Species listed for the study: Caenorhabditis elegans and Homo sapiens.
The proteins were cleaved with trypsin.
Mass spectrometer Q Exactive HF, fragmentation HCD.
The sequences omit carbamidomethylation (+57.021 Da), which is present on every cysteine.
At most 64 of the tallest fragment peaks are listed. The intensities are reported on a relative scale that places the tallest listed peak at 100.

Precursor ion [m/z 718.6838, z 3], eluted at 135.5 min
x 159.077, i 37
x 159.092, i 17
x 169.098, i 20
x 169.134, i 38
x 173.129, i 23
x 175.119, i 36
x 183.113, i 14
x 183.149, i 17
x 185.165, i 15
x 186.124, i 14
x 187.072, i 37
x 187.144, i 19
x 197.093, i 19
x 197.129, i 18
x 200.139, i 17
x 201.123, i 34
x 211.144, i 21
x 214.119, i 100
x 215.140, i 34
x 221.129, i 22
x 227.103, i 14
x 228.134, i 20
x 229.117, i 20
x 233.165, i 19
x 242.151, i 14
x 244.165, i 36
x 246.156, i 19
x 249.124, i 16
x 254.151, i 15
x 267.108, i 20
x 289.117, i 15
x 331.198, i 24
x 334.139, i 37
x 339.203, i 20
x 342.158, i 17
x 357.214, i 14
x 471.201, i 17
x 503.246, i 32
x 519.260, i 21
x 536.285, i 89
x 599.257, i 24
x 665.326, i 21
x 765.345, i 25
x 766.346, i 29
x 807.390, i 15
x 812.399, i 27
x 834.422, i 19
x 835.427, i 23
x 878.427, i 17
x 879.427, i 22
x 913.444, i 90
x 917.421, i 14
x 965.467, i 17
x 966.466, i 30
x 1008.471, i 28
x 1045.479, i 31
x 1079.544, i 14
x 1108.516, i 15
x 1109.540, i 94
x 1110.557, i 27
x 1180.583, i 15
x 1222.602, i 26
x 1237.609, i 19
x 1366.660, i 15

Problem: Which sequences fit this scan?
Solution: {"DAFIGFHEQPVTFEPTYR": "99%"}

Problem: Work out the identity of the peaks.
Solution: {"y7": 913.444, "y4": 536.285, "b3": 334.139, "a2": 159.077, "b2": 187.072, "y1": 175.119, "b9": 1045.479, "y6": 812.399, "y4-NH3": 519.260, "y5": 665.326, "y10": 1237.609, "internal GFHE": 471.201, "internal GFH": 342.158, "y11": 1366.660, "b8": 917.421}
Probable second peptide in the scan: VNLTELFDGDSPK (2+, m/z 717.86): b2 214.119, y2 244.165, y3 331.198, y5 503.246, y7 765.345, y8 878.427, y10 1108.516